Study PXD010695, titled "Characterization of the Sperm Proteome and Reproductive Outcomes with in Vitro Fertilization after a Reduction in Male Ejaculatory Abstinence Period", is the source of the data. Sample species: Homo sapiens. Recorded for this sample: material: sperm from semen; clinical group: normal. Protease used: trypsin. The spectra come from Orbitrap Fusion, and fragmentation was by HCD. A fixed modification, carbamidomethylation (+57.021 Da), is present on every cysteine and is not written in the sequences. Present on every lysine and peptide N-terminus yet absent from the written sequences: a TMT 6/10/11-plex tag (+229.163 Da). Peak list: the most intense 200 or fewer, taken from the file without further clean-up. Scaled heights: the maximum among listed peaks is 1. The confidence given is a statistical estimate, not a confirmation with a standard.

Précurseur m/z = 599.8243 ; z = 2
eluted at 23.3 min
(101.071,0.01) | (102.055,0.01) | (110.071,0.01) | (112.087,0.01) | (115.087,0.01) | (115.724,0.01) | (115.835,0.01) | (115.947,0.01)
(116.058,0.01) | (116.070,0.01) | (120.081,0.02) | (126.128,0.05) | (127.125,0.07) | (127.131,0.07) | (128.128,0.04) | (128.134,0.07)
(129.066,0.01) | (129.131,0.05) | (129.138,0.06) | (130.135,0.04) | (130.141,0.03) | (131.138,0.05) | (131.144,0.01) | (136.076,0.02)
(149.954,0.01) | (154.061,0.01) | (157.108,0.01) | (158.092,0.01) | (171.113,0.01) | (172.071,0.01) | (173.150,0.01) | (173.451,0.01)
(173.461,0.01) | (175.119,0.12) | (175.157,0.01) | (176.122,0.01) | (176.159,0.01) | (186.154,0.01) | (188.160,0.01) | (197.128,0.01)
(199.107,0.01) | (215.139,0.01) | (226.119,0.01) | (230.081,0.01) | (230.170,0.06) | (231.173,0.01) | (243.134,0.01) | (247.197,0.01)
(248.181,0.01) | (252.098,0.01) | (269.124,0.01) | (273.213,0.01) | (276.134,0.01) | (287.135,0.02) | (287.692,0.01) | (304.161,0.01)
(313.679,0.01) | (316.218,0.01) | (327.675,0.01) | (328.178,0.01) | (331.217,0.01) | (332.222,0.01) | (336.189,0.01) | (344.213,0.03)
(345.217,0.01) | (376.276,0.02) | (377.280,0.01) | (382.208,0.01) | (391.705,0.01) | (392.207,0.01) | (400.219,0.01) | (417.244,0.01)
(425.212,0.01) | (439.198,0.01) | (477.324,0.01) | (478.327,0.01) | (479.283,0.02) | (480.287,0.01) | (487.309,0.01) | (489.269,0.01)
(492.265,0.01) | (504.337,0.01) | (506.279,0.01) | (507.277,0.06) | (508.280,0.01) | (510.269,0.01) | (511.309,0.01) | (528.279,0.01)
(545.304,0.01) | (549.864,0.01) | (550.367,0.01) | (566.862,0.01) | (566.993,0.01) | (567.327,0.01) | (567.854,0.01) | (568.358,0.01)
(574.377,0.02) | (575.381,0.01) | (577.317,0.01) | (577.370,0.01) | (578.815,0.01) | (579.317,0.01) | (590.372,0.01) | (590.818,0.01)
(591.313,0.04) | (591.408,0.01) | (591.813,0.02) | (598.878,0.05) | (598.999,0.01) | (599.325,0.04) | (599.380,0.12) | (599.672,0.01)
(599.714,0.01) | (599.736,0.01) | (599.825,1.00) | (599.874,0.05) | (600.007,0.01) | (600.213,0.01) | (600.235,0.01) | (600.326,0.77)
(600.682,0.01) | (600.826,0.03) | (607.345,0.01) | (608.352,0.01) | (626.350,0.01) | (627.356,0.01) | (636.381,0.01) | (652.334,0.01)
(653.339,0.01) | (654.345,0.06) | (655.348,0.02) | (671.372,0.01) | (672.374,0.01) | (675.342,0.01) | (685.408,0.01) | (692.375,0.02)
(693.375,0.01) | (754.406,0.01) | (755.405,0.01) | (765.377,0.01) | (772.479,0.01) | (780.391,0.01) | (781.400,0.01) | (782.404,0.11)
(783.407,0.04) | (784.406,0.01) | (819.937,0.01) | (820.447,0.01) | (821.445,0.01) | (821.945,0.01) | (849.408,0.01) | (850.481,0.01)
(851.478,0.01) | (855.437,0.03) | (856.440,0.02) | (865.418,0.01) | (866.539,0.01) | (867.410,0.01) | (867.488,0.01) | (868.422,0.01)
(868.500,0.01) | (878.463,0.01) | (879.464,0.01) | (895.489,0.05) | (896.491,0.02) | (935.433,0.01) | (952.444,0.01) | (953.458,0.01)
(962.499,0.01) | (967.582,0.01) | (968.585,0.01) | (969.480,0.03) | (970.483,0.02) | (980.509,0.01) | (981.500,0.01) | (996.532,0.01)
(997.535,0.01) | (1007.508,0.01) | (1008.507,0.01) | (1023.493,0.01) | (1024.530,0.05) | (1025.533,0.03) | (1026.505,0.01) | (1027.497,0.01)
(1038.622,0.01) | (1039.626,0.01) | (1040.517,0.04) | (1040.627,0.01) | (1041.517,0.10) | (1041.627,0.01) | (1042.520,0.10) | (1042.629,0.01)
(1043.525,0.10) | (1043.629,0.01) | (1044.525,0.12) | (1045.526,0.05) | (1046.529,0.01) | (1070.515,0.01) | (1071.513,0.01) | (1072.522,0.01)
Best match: NYFQLER, probability 0.99
Mods: only the fixed ones | Elemental formula: C52[13C]4H84N13[15N]O15 | Intensity explained: 55% | Backbone bonds with an ion: 6 of 6 | Protein match: Dynein regulatory complex subunit 4 (GAS8, O95995) | Precursor neutral mass: 1197.634 Da | Order not shown by the fragments: none
Peak assignments:
* 175.12 = y1
* 304.16 = y2
* 417.24 = y3
* 545.30 = y4
* 692.38 = y5
* 855.44 = y6
* 344.21 = b1
* 507.28 = b2
* 654.35 = b3
* 782.40 = b4
* 895.49 = b5
* 1024.53 = b6
* 157.11 = y1-H2O
* 158.09 = y1-NH3
* 287.14 = y2-NH3
* 400.22 = y3-NH3
* 528.28 = y4-NH3
* 675.34 = y5-NH3
* 489.27 = b2-H2O
* 765.38 = b4-NH3
* 878.46 = b5-NH3
* 1007.51 = b6-NH3
* 316.22 = a1
* 479.28 = a2
* 626.35 = a3
* 754.41 = a4
* 867.49 = a5
* 996.53 = a6
* 590.82 = precursor-H2O^2+
* 591.31 = precursor-NH3^2+
* 599.83 = precursor^2+
* 215.14 = LE-CO internal
* 243.13 = LE internal
* 276.13 = FQ internal
* 439.20 = YFQ internal
* 101.07 = imm(Q)
* 102.06 = imm(E)
* 112.09 = imm(R-NH3)
* 120.08 = imm(F)
* 136.08 = imm(Y)
* 230.17 = cleaved tag
* 126.13 = reporter ion
* 127.13 = reporter ion
* 127.13 = reporter ion
* 128.13 = reporter ion
* 128.13 = reporter ion
* 129.13 = reporter ion
* 129.14 = reporter ion
* 130.14 = reporter ion
* 130.14 = reporter ion
* 131.14 = reporter ion
* 131.14 = reporter ion
* 176.12 = y1 iso1
* 231.17 = cleaved tag iso1
* 345.22 = b1 iso1
* 480.29 = a2 iso1
* 508.28 = b2 iso1
* 591.81 = precursor-NH3^2+ iso1
* 627.36 = a3 iso1
* 655.35 = b3 iso1
* 693.38 = y5 iso1
* 755.41 = a4 iso1
* 783.41 = b4 iso1
* 784.41 = b4 iso2
* 856.44 = y6 iso1
* 879.46 = b5-NH3 iso1
* 896.49 = b5 iso1
* 997.54 = a6 iso1
* 1008.51 = b6-NH3 iso1
* 1025.53 = b6 iso1